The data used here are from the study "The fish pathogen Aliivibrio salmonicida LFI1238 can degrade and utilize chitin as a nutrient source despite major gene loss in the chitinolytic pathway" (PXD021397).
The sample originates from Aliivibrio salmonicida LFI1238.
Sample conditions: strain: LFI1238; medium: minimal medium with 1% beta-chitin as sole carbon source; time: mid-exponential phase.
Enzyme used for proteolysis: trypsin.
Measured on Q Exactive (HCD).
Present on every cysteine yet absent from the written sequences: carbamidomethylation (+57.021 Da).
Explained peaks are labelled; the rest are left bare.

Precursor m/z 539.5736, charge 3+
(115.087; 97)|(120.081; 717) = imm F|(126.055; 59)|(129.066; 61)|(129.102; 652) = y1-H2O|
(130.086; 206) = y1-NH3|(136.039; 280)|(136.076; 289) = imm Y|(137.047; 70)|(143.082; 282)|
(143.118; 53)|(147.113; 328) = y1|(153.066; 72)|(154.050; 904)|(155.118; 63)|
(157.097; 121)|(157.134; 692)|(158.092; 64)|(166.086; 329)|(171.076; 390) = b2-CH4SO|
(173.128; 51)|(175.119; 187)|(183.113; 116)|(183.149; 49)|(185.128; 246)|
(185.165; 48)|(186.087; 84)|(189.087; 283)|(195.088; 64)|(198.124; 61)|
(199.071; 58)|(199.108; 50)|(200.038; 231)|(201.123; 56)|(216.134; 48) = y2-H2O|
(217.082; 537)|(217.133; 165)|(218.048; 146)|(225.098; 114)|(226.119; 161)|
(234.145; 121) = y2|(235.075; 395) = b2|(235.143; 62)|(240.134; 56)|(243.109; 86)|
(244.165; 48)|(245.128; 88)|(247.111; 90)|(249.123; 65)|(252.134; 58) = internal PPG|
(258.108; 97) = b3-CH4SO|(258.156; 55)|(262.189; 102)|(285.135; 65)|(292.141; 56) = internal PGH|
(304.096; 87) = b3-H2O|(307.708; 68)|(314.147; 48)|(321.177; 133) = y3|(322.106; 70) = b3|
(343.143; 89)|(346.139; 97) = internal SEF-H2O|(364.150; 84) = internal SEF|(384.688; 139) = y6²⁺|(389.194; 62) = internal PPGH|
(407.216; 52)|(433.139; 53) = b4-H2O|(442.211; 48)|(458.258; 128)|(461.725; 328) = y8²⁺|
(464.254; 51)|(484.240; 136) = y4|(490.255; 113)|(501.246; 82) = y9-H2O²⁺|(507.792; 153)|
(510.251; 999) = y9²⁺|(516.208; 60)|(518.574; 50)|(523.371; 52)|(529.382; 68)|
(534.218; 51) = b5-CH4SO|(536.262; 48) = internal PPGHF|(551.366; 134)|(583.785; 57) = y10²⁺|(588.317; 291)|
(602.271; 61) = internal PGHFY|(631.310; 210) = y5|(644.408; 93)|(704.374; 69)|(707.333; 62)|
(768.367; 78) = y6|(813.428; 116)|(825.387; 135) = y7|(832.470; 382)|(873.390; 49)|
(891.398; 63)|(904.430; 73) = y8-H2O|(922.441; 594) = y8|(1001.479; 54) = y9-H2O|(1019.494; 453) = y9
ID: SM[Oxidation]SEFPPGHFYSSK
Confidence in the match: 0.99
Modifications: oxidation on M2
Molecular formula: C73H101N17O23S
Calculated mass: 1615.6977 Da
Mass error: +0.8 ppm
Intensity explained: 46%
Bonds covered: 12 of 13
Source protein: asparagine synthase (glutamine-hydrolyzing) (asnB, B6EHL2)
Species: Aliivibrio salmonicida
Measured neutral mass: 1615.699 Da